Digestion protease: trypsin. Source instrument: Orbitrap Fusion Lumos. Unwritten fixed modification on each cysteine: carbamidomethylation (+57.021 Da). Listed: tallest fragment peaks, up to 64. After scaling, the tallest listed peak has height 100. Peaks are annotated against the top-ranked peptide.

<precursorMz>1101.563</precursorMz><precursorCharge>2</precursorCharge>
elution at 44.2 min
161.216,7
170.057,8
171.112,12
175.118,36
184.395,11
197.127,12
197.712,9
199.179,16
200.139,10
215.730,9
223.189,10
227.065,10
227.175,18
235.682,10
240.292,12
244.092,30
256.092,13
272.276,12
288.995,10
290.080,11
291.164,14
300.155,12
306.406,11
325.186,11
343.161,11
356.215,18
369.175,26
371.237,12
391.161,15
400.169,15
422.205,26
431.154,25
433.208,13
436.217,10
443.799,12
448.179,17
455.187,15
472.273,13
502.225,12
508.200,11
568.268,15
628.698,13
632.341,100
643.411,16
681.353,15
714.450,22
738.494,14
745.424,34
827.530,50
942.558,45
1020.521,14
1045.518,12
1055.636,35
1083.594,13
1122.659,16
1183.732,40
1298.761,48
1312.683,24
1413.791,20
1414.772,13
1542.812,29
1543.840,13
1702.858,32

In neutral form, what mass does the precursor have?
By the relation M = (m/z − 1.00728) × 2, M is 2201.111 Da.

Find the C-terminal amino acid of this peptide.
Arginine (R)

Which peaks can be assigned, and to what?
827.53 -> y7, 1298.76 -> y11, 942.56 -> y8, 1183.73 -> y10, 175.12 -> y1, 1055.64 -> y9, 1702.86 -> y14, 369.18 -> b4-H2O, 714.45 -> y6, 1413.79 -> y12, 356.22 -> internal-LEI, 643.41 -> y5, 300.16 -> b3, 171.11 -> b2

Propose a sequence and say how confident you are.
  IGESICEDDKLDLALEILR - 99%
Probable co-eluting peptide: DQFGVEVNPNNEILPLMGSK [z=2] - 244.09 -> b2, 291.16 -> y3, 391.16 -> b3, 422.21 -> y4, 448.18 -> b4, 632.34 -> y6, 745.42 -> y7, 1312.68 -> y12